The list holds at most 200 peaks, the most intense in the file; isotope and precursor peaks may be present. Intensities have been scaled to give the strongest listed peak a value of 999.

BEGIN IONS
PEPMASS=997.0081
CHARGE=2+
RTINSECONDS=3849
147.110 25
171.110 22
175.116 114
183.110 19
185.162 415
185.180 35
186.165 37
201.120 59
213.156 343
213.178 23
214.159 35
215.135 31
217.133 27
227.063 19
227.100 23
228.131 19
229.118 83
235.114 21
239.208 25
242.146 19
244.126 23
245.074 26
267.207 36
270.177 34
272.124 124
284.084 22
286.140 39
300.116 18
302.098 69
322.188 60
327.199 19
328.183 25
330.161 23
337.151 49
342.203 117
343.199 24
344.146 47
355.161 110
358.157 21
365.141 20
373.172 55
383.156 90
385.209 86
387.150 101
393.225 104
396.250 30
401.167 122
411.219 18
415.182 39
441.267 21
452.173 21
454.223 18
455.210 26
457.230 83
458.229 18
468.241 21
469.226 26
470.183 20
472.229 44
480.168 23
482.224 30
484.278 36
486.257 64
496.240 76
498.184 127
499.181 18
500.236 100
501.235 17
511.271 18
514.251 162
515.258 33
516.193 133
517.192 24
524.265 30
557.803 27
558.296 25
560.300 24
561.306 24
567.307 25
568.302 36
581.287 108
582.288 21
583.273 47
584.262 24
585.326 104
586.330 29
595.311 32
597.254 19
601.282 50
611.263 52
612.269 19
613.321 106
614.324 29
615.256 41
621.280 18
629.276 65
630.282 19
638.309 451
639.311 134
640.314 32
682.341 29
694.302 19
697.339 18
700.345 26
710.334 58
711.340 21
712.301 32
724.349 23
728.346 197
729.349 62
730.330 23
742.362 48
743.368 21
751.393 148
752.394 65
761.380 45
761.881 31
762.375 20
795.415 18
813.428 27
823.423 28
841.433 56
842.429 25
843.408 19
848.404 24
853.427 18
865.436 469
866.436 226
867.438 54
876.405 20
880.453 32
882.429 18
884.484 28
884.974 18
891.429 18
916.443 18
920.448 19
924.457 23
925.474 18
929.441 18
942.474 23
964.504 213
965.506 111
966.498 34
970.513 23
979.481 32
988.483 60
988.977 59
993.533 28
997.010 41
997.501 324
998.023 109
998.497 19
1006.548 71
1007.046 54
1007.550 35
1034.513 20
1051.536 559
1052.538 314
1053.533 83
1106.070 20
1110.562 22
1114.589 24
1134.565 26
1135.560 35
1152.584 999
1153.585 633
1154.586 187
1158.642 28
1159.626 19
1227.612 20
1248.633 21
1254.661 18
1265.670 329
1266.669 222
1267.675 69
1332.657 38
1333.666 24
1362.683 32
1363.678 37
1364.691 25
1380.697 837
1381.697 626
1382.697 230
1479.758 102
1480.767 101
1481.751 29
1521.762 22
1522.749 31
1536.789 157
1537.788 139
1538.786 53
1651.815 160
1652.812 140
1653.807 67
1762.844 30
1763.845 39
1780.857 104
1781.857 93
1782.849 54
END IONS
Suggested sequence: LVEDGVDITSVNIGGMAFR
Conf.: confident, 99%
Could also be: none
PTMs: none | Chemical formula: C86H141N23O29S | Intensity explained: 71% | Cleavages seen: 16 of 18 | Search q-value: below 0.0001 | Protein match: PTS system mannose-specific EIIAB component (manX, A0A6L9JS20) | Protein's organism: Photorhabdus laumondii | Precursor neutral mass: 1992.002 Da
Marked peaks: 171.110: IG internal, 201.120: VE-CO internal, 215.135: IT internal, 227.063: ED-H2O internal, 228.131: NI internal, 229.118: VE internal, 245.074: ED internal, 272.124: DGV internal, 284.084: EDG-H2O internal, 302.098: EDG internal, 322.188: y2, 327.199: VNI internal, 328.183: VDI internal, 330.161: DIT internal, 342.203: b3, 344.146: VED internal, 385.209: GVDI internal, 387.150: DGVD internal, 393.225: y3, 401.167: VEDG internal, 457.230: b4, 458.229: b4 isotope, 486.257: a5, 496.240: b5-H2O, 514.251: b5, 515.258: b5 isotope, 524.265: y4, 581.287: y5, 582.288: y5 isotope, 585.326: a6, 586.330: a6 isotope, 595.311: b6-H2O, 613.321: b6, 614.324: b6 isotope, 621.280: y6-NH3, 638.309: y6, 639.311: y6 isotope, 640.314: y6 2nd isotope, 682.341: y13-NH3 2+, 700.345: a7, 710.334: b7-H2O, 711.340: b7-H2O isotope, 728.346: b7, 729.349: b7 isotope, 751.393: y7, 752.394: y7 isotope, 813.428: a8, 823.423: b8-H2O, 841.433: b8, 842.429: b8 isotope, 848.404: y8-NH3, 865.436: y8, 866.436: y8 isotope, 867.438: y8 2nd isotope, 942.474: b9, 964.504: y9, 965.506: y9 isotope, 966.498: y9 2nd isotope, 997.010: p 2+, 1034.513: y10-NH3, 1051.536: y10, 1052.538: y10 isotope, 1053.533: y10 2nd isotope, 1110.562: b11-H2O, 1134.565: y11-H2O, 1135.560: y11-NH3, 1152.584: y11, 1153.585: y11 isotope, 1154.586: y11 2nd isotope, 1248.633: y12-NH3, 1265.670: y12, 1266.669: y12 isotope, 1267.675: y12 2nd isotope, 1362.683: y13-H2O, 1363.678: y13-NH3, 1364.691: y13-NH3 isotope, 1380.697: y13, 1381.697: y13 isotope, 1382.697: y13 2nd isotope, 1479.758: y14, 1480.767: y14 isotope, 1481.751: y14 2nd isotope, 1536.789: y15, 1537.788: y15 isotope, 1538.786: y15 2nd isotope, 1651.815: y16, 1652.812: y16 isotope, 1653.807: y16 2nd isotope, 1762.844: y17-H2O, 1763.845: y17-H2O isotope, 1780.857: y17, 1781.857: y17 isotope, 1782.849: y17 2nd isotope

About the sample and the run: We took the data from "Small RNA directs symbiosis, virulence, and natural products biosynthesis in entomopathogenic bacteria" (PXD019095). Sample species: Photorhabdus laumondii. Digest: trypsin. Acquired on Q Exactive.